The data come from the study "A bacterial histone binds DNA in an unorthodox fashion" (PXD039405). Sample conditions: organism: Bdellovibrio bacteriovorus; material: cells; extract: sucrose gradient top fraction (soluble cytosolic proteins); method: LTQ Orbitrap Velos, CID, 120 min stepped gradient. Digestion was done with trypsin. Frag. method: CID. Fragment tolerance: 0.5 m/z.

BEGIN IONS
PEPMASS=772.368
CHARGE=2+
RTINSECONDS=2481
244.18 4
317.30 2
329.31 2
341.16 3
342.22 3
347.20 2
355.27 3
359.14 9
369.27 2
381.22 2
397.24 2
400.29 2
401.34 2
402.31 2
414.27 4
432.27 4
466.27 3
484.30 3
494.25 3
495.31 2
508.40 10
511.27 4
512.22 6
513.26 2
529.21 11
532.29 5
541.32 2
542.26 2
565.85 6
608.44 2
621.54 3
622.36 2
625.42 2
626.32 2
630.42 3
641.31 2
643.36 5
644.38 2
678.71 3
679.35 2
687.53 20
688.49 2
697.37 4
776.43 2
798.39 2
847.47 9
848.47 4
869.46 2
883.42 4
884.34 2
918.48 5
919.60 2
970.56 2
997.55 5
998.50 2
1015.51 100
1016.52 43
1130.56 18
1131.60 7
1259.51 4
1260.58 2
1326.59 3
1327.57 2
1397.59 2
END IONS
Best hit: GLNEDPAADEK(cam)EAK
Probability: 90%
Calculated mass: 1542.7162 Da
Observed mass: 1542.721 Da
Order taken from the database: G1-L2, A13-K14
Peak identities:
y3 +EAK: 347.20
y4 +K(cam): 532.29
y6 +DE: 776.43
y7 +A: 847.47
y8 +A: 918.48
y9 +P: 1015.51
y9^2+: 508.40
y10 +D: 1130.56
y10^2+: 565.85
y11 +E: 1259.51
y11^2+: 630.42
y12^2+ +N: 687.53
b4: 414.27
b5 +D: 529.21
b6 +P: 626.32
b7 +A: 697.37
b9 +AD: 883.42
b12 +EK(cam)E: 1326.59
y5-H2O: 643.36
y9-H2O: 997.55
b4-NH3: 397.24
b5-H2O: 511.27
b5-NH3: 512.22
b7-H2O: 679.35
b5-NH3 isotope: 513.26
y7 isotope: 848.47
b9 isotope: 884.34
y8 isotope: 919.60
y9 isotope: 1016.52
y10 isotope: 1131.60
y11 isotope: 1260.58
b12 isotope: 1327.57